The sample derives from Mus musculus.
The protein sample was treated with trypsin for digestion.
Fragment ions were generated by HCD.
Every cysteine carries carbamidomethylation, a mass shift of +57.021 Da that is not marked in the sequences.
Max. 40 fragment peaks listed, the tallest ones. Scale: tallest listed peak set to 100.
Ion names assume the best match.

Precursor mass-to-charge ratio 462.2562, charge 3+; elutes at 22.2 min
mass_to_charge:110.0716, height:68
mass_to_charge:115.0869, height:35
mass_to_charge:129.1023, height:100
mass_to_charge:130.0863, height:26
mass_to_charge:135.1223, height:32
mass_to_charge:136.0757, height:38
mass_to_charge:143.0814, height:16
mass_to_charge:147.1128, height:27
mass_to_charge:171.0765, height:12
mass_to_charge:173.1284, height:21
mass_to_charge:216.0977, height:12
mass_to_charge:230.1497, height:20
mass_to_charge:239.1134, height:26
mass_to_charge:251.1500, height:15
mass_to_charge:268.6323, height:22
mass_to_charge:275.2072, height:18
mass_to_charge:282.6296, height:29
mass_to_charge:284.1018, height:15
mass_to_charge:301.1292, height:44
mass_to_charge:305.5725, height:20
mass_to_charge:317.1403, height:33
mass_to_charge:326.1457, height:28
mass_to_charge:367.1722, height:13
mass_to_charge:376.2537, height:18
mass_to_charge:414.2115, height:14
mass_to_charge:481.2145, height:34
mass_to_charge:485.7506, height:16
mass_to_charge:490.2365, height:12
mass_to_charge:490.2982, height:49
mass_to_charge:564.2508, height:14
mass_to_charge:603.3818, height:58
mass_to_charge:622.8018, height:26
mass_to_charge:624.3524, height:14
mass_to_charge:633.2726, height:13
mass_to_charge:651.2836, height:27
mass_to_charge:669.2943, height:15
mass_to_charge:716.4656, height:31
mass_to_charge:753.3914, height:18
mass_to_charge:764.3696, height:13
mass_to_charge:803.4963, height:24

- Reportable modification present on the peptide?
  No modification to report.

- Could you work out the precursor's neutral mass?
  The value is 1383.747 Da, the product of (m/z − 1.00728) and 3.

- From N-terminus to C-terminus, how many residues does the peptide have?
  Number of residues: 12.

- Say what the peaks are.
  y1 +K	147.1128
y2 +K	275.2072
y3 +T	376.2537
y4 +N	490.2982
y5 +I	603.3818
y6 +L	716.4656
y7 +S	803.4963
y11^2	624.3524
b2 +HT	239.1134
b3 +Q	367.1722
b4 +N	481.2145
b6 +TS	669.2943
y1-18	129.1023
y1-17	130.0863
b5-18	564.2508
b5-18^2	282.6296
b6-18	651.2836
b6-18^2	326.1457
b7-18	764.3696
int NT	216.0977
int TK	230.1497
Imm-H	110.0716

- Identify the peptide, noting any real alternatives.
  HTQNTSLINTKK
Confidence: 99%
Not ruled out: none close

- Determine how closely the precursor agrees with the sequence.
  The calculated m/z equals 462.2563; accordingly, the error equals -0.2 ppm.

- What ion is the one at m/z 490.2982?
  For m/z 490.2982, the assignment is y4: the last 4 residues (NTKK), charge 1+.